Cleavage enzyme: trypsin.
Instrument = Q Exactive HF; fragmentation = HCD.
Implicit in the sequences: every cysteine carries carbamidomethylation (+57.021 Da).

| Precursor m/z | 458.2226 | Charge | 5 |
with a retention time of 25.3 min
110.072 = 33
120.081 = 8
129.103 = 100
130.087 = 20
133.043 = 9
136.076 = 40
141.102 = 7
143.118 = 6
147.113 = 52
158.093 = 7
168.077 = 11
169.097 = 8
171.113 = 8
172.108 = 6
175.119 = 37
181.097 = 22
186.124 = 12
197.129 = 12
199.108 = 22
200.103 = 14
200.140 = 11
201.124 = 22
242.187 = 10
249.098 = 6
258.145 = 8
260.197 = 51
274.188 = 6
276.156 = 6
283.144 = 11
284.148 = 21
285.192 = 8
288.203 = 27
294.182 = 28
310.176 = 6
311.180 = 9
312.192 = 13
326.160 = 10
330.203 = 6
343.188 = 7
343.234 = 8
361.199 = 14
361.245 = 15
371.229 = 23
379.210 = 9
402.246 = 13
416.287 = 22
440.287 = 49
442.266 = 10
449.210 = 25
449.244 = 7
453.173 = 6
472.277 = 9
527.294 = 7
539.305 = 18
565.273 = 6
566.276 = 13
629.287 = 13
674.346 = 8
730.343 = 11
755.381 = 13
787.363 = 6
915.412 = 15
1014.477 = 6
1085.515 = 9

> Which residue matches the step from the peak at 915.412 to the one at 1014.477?
The observed gap, 99.065, agrees with the residue mass of valine (V), 99.068.

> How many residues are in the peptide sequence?
It has 19 residues.

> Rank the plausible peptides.
IGKVDCTQHYAVCSEHQVR
Match confidence: 99%
Close rivals: nothing close

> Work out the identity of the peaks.
136.08 Y immonium; 175.12 y1; 110.07 H immonium; 539.31 y4; 915.41 y7; 755.38 y6; 402.25 y3; 629.29 b16³⁺; 326.16 y5-NH3²⁺; 1085.52 y9; 133.04 C(cam) immonium; 171.11 b2; 285.19 internal GKV; 158.09 y1-NH3; 141.10 b3-H2O²⁺; 143.12 a2; 274.19 y2; 1014.48 y8

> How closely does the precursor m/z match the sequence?
+5.8 ppm, based on a calculated m/z of 458.2200.

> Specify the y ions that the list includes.
y1, y2, y3, y4, y6, y7, y8 and y9.

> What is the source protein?
Thioredoxin domain-containing protein 5 (Txndc5, Q91W90), residues 228 to 246.